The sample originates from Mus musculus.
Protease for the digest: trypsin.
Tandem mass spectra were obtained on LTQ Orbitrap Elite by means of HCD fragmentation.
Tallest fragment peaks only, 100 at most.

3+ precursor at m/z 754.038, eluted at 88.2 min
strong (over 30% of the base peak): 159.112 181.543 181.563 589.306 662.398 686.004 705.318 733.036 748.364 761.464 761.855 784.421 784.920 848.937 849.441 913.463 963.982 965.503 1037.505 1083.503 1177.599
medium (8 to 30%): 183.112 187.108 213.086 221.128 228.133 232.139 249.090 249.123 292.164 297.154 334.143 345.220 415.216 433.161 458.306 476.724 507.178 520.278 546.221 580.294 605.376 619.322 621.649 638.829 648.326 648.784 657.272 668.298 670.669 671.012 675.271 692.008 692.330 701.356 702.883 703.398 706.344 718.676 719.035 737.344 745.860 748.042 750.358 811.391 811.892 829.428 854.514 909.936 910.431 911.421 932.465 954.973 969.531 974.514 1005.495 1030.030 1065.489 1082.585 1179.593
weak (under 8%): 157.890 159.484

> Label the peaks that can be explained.
a2 = 159.112 | b2 = 187.108 | PD internal = 213.086 | y2 = 232.139 | M[+15.9949]T internal = 249.090 | YK internal = 292.164 | b3 = 334.143 | y3 = 345.220 | y4 = 458.306 | M[+15.9949]TEE internal = 507.178 | EYKV internal = 520.278 | b5-H2O = 546.221 | y11-H2O++ = 580.294 | y11++ = 589.306 | y5 = 605.376 | y12++ = 638.829 | y6 = 662.398 | b12-NH3++ = 668.298 | b6-H2O = 675.271 | y13++ = 702.883 | precursor-H2O+++ = 748.042 | precursor-NH3+++ = 748.364 | y7 = 761.464 | y14++ = 784.421 | y14++ isotope = 784.920 | y15++ = 848.937 | y15++ isotope = 849.441 | y16++ = 913.463 | y17-H2O++ = 954.973 | y17++ = 963.982 | y18-CH4SO++ = 1005.495 | y18++ = 1037.505 | b9-H2O = 1065.489 | b9 = 1083.503 | y11 = 1177.599

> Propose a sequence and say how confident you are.
SVM[+15.9949]TEEYKVPDGM[+15.9949]VGFIIGR
Probability correct: 99%

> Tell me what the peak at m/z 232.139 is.
The identity of the m/z 232.139 peak is y2: the last 2 residues (GR), charge 1+.

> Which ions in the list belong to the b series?
b2, b3 and b9.

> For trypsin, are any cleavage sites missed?
The sequence shows 1: after K8.